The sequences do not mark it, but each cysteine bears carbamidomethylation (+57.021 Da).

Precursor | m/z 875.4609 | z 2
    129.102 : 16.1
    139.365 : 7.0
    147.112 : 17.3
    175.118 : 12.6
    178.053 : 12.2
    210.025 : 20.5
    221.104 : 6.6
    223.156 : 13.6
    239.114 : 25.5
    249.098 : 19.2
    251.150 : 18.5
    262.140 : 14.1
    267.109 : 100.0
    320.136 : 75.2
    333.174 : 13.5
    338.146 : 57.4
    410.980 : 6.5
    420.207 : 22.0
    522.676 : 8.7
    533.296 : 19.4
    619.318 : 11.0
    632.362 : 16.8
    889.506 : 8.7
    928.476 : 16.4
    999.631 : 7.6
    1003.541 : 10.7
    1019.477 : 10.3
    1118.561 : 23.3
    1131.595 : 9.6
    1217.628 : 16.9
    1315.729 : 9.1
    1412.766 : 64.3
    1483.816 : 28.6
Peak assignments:
| m/z | ion |
|---|---|
| 147.112 | y1 +K |
| 262.140 | y2 +D |
| 333.174 | y3 +A |
| 420.207 | y4 +S |
| 533.296 | y5 +L |
| 632.362 | y6 +V |
| 889.506 | y9 +SAV |
| 1003.541 | y10 +N |
| 1131.595 | y11 +Q |
| 1315.729 | y13 +AL |
| 1412.766 | y14 +P |
| 1483.816 | y15 +A |
| 267.109 | b2 +HE |
| 338.146 | b3 +A |
| 619.318 | b6 +PAL |
| 1019.477 | b10 |
| 1118.561 | b11 +V |
| 1217.628 | b12 +V |
| 129.102 | y1-H2O |
| 249.098 | b2-H2O |
| 320.136 | b3-H2O |
| 239.114 | a2 |
Candidates:
* HEAPALQNSAVVLSADK	99%
Mods: none; Chemical formula: C75H124N22O26; Monoisotopic mass: 1748.9057 Da; Mass error: +0.9 ppm; Protein: Uncharacterized protein (LtaPh_1708400, A0A640KF08); Position in protein: 682-698; Protein's organism: Leishmania tarentolae

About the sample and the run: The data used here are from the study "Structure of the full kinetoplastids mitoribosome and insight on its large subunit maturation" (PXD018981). Species in the dataset: Leishmania tarentolae and Trypanosoma cruzi cruzi. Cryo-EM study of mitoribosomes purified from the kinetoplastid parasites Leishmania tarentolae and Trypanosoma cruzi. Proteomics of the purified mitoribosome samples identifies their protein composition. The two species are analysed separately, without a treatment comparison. Digestion: trypsin. The measurements used Q Exactive as the mass spectrometer and HCD for fragmentation.